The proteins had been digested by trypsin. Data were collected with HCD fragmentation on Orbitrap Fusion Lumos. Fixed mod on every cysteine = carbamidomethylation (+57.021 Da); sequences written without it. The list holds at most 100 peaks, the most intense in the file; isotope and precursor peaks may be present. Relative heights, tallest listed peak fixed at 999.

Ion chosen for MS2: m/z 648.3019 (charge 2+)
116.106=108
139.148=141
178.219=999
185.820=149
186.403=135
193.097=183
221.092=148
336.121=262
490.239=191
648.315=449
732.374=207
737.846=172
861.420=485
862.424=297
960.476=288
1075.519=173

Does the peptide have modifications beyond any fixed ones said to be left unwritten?
Yes, the peptide is modified: a diglycine remnant of ubiquitin on K6.

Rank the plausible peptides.
1) GYDVEK[GG]NNSR | very strong

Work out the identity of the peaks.
y4 490.239, y5 732.374, y6 861.420, y7 960.476, y8 1075.519, b2 221.092, b3 336.121, a2 193.097, y6 13C 862.424

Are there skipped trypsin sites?
Zero missed sites.

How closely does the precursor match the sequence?
m/z calculated: 648.3024. Resulting error: -0.7 ppm.